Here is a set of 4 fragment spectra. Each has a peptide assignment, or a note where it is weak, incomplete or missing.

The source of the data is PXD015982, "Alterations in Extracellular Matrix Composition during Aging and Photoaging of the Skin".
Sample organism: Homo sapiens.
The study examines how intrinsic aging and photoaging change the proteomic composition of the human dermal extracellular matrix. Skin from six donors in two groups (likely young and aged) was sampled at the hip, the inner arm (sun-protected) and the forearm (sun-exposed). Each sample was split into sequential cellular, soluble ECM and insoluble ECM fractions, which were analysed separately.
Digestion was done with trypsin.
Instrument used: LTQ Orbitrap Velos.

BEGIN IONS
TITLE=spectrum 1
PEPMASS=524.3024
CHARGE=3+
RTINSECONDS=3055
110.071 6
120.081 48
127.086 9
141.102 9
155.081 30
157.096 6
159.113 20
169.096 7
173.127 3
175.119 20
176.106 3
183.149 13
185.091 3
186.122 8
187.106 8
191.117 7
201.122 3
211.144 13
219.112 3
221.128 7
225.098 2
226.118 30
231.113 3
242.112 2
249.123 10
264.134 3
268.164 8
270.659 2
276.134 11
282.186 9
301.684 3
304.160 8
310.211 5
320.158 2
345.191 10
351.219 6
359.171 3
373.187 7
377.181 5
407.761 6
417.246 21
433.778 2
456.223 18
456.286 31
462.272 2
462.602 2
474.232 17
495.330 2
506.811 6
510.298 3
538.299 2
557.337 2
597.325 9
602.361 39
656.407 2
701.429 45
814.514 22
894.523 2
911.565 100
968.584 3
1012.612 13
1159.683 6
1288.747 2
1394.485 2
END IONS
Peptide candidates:
  VSPGAFTPLVK(+57.02)LER | 0.90
Monoisotopic mass: 1569.8879 Da
Matched intensity: 84%
Backbone bonds with an ion: 10 of 13
Protein's organism: Homo sapiens
Order not shown by the fragments: V1-S2, P3-A5
Interpreted peaks: 911.565 = y7; 120.081 = immonium F; 701.429 = y5; 602.361 = y4; 456.286 = y7 2+; 155.081 = PG internal; 226.118 = PGA internal; 814.514 = y6; 417.246 = y3; 159.113 = a2; 175.119 = y1; 474.232 = PGAFT internal; 183.149 = PL-CO internal; 1012.612 = y8; 211.144 = PL internal; 276.134 = GAF internal; 249.123 = FT internal; 127.086 = PG-CO internal; 304.160 = y2; 187.106 = b2; 169.096 = b2-H2O; 373.187 = PGAF internal; 191.117 = AF-CO internal; 221.128 = FT-CO internal; 407.761 = y6 2+; 157.096 = SP-CO internal; 506.811 = y8 2+; 351.219 = y5 2+; 1159.683 = y9; 377.181 = GAFT internal; 310.211 = PLV internal; 231.113 = FT-H2O internal; 185.091 = SP internal; 301.684 = y4 2+; 219.112 = AF internal; 242.112 = SPG internal; 495.330 = PLVK(+57.02) internal; 462.602 = y12 3+ isotope; 320.158 = AFT internal; 462.272 = y12 3+

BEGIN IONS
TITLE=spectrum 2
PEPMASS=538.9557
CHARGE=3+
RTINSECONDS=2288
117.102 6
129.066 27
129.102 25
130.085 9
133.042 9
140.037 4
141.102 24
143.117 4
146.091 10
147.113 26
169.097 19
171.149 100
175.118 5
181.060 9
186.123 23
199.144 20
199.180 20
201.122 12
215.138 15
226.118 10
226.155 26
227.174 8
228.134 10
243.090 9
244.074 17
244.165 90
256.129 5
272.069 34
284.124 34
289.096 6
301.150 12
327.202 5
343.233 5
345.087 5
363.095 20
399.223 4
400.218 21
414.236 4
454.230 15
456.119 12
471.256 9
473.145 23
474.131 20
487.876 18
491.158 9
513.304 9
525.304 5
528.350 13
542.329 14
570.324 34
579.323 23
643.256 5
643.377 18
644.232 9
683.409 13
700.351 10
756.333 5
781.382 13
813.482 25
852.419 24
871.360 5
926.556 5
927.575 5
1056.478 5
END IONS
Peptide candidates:
  VVQC(+57.02)SDLGLDK(+57.02)VPK | 0.90
Monoisotopic mass: 1613.8447 Da
Matched intensity: 45%
Backbone bonds with an ion: 8 of 13
Protein's organism: Homo sapiens
Order not shown by the fragments: C4-L7, G8-L9
Interpreted peaks: 171.149 = a2; 244.165 = y2; 226.155 = y2-H2O; 147.113 = y1; 813.482 = y7; 129.102 = y1-H2O; 400.218 = DK(+57.02)V internal; 199.144 = b2; 363.095 = C(+57.02)SD internal; 643.377 = y5; 528.350 = y4; 700.351 = y12-NH3 2+; 133.042 = immonium C(cam); 130.085 = y1-NH3; 471.256 = GLDK(+57.02) internal; 491.158 = QC(+57.02)SD internal; 513.304 = LDK(+57.02)V internal; 345.087 = C(+57.02)SD-H2O internal; 343.233 = y3; 327.202 = b3; 399.223 = DLGL internal; 414.236 = LDK(+57.02) internal

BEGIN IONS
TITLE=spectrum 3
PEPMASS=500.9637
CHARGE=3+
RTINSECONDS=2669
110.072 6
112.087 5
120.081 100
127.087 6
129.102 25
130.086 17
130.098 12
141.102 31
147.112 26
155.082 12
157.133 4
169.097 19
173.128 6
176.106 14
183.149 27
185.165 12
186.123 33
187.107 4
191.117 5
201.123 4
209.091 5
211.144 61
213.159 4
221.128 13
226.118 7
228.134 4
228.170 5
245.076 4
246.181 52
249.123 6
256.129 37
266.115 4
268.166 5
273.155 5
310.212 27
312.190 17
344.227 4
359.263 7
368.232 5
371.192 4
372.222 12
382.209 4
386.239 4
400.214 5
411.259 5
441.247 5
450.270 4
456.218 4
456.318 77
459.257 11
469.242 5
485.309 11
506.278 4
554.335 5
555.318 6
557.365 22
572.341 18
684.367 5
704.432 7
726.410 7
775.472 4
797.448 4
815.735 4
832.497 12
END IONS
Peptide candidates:
  ISK(+57.02)VSPGAFTPLVK | 0.80
  (+57.02)-ISKVSPGAFTPLVK | 0.05
Protein's organism: Homo sapiens
Interpreted peaks under the best match: 120.081 = immonium F; 456.318 = y4; 211.144 = PL internal; 246.181 = y2; 183.149 = PL-CO internal; 310.212 = PLV internal; 147.112 = y1; 129.102 = y1-H2O; 557.365 = y5; 169.097 = VS-H2O internal; 572.341 = b5; 130.086 = y1-NH3; 312.190 = TPL internal; 221.128 = FT-CO internal; 185.165 = LV-CO internal; 155.082 = PG internal; 832.497 = y8; 372.222 = SK(+57.02)V internal; 459.257 = SK(+57.02)VS internal; 485.309 = b4; 226.118 = PGA internal; 704.432 = y6; 359.263 = y3; 726.410 = b7; 173.128 = a2; 127.087 = PG-CO internal; 555.318 = b5-NH3; 249.123 = FT internal; 368.232 = b3-H2O; 273.155 = SK(+57.02) internal; 554.335 = b5-H2O; 228.170 = y2-H2O; 411.259 = TPLV internal; 775.472 = y7; 797.448 = b8; 187.107 = VS internal; 386.239 = b3; 213.159 = LV internal; 201.123 = b2

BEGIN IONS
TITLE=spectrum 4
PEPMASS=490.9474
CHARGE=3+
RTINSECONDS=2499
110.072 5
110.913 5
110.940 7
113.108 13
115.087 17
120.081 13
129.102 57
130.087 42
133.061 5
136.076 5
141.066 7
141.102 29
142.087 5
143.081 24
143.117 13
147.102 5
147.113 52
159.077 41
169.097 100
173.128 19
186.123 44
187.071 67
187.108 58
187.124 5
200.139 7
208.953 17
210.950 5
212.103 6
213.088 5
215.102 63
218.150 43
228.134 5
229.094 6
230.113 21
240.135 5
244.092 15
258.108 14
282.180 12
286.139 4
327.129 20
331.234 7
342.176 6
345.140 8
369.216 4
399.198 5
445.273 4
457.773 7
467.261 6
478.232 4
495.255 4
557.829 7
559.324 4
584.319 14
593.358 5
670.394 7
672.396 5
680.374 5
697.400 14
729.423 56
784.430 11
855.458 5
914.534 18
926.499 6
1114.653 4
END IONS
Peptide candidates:
  VDAASLK(+57.02)GLNNLAK | 0.90
Monoisotopic mass: 1469.8202 Da
Matched intensity: 46%
Backbone bonds with an ion: 11 of 13
Protein's organism: Homo sapiens
Order not shown by the fragments: V1-D2, S5-L6
Interpreted peaks: 215.102 = b2; 187.108 = a2; 129.102 = y1-H2O; 729.423 = y7; 147.113 = y1; 218.150 = y2; 130.087 = y1-NH3; 230.113 = AAS internal; 914.534 = y8; 258.108 = DAA internal; 345.140 = DAAS internal; 200.139 = y2-H2O; 457.773 = y8 2+; 331.234 = y3; 557.829 = y10 2+; 342.176 = LNN internal; 212.103 = AAS-H2O internal; 399.198 = GLNN internal; 672.396 = y6; 593.358 = y11 2+; 445.273 = y4; 286.139 = b3; 1114.653 = y10; 559.324 = y5